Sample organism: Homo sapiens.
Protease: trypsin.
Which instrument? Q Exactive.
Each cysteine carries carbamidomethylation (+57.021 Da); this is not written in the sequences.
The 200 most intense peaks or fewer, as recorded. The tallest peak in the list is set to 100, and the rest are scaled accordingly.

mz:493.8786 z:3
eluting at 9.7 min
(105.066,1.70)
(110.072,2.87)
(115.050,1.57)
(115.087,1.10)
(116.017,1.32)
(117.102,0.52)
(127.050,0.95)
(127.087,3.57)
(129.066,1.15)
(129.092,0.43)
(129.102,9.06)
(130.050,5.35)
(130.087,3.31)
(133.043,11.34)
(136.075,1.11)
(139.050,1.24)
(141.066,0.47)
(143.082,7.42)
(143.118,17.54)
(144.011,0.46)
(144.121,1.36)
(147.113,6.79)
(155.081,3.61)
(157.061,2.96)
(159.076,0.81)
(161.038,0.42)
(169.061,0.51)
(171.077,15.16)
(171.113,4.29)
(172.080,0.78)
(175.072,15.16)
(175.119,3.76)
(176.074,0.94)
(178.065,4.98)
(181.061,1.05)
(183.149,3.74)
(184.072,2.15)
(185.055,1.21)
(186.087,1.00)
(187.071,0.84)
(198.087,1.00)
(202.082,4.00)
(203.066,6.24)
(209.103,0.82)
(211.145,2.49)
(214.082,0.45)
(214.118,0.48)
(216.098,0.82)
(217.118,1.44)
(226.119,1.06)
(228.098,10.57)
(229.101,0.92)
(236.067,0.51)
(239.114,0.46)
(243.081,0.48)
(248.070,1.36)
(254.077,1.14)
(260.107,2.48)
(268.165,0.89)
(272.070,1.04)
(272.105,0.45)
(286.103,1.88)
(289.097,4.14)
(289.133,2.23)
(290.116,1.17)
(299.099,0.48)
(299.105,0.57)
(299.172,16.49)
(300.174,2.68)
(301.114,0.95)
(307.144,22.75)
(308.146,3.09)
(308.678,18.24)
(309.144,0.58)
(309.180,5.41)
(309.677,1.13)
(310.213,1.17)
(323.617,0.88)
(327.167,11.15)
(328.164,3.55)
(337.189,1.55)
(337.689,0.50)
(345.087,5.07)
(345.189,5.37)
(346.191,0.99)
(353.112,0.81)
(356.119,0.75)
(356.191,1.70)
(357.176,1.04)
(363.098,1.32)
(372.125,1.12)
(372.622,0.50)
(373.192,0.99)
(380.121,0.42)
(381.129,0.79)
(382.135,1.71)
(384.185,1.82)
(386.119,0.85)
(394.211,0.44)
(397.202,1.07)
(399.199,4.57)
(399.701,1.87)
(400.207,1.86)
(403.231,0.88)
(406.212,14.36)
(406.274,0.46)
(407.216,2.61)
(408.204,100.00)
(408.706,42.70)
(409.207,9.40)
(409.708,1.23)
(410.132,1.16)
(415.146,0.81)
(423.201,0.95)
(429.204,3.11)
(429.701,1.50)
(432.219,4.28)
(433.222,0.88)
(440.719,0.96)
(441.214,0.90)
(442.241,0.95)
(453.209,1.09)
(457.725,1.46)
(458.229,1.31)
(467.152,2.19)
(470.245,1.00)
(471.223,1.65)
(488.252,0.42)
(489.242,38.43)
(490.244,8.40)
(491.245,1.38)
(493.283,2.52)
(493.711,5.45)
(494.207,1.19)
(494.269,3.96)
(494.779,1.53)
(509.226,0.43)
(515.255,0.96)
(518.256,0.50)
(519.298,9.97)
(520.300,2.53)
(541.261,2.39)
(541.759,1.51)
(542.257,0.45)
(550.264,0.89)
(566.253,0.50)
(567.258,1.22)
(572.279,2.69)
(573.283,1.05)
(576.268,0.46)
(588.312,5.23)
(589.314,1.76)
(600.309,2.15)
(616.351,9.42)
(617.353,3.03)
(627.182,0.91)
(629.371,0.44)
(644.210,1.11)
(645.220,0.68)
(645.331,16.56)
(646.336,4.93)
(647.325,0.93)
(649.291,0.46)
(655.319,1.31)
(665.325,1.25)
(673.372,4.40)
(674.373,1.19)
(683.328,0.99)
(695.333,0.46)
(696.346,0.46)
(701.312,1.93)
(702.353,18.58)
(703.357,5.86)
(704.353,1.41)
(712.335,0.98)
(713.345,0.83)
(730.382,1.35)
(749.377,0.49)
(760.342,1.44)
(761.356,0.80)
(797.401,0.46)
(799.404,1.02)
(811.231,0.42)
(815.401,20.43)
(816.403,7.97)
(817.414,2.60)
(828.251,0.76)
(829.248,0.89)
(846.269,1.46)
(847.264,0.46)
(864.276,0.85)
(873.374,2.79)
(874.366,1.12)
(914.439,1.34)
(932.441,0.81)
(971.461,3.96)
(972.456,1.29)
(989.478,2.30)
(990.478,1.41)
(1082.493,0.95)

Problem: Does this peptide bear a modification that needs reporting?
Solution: None to report.

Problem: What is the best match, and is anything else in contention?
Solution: DSCQGDSGGPLVCK (prob. 99%)

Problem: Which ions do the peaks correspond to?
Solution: [(129.102, "y1-H2O"), (130.087, "y1-NH3"), (133.043, "imm. C(cam)"), (147.113, "y1"), (175.072, "a2"), (176.074, "a2 iso1"), (184.072, "int SGG-H2O"), (185.055, "b2-H2O"), (202.082, "int SGG"), (203.066, "b2"), (268.165, "int GPL"), (289.133, "y2-H2O"), (290.116, "y2-NH3"), (301.114, "int QGD"), (307.144, "y2"), (308.146, "y2 iso1"), (308.678, "y5++"), (309.180, "y5++ iso1"), (310.213, "int PLV"), (337.189, "y6++"), (337.689, "y6++ iso1"), (345.087, "b3-H2O"), (363.098, "b3"), (373.192, "int LVC"), (406.212, "y3"), (407.216, "y3 iso1"), (457.725, "y9-H2O++"), (458.229, "y9-H2O++ iso1"), (470.245, "int PLVC"), (519.298, "y4"), (520.300, "y4 iso1"), (550.264, "y11-H2O++"), (616.351, "y5"), (617.353, "y5 iso1"), (673.372, "y6"), (674.373, "y6 iso1"), (846.269, "b9-H2O"), (864.276, "b9"), (914.439, "y9-H2O"), (971.461, "y10-H2O"), (972.456, "y10-H2O iso1"), (989.478, "y10"), (990.478, "y10 iso1")]

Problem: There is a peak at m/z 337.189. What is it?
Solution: m/z 337.189 is assigned as y6++, that is, the last 6 residues (GPLVCK), charge 2+.

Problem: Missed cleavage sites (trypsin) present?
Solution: No missed cleavages.

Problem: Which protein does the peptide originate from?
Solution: Tryptase beta-2 (TPSB2, P20231), residues 218 to 231; it is shared, with other genes numbering 2.

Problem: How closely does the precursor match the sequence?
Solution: theoretical_mz=493.8783; error=+0.7 ppm.